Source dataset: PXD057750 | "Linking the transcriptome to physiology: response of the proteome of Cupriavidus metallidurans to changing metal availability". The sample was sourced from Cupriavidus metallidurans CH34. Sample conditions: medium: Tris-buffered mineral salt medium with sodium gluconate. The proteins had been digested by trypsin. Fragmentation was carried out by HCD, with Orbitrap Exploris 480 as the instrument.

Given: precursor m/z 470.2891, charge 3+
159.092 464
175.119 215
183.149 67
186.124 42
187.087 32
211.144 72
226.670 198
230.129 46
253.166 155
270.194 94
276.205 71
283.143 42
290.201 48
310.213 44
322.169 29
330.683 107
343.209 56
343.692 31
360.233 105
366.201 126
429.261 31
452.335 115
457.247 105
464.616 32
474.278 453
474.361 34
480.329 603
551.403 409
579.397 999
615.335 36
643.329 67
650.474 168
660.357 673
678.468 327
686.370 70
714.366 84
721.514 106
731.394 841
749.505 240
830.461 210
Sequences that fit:
#1 LRPIVVAWNK(+57.02)R	0.75
#2 another sequence or form	0.25
Observed mass: 1407.845 Da
Fragment assignments:
159.092: Imm-W
175.119: y1+
183.149: int(PI-CO)
211.144: int(PI)
253.166: b2-NH3+
270.194: b2+
290.201: b5++
310.213: int(PIV)
322.169: y4-NH3++
330.683: y4++
343.209: y2-NH3+
360.233: y2+
366.201: y5++
452.335: a4+
457.247: y3-NH3+
464.616: prec-NH3+++
474.278: y3+
480.329: b4+
551.403: a5+
579.397: b5+
643.329: y4-NH3+
650.474: a6+
660.357: y4+
678.468: b6+
714.366: y5-NH3+
731.394: y5+
749.505: b7+
830.461: y6+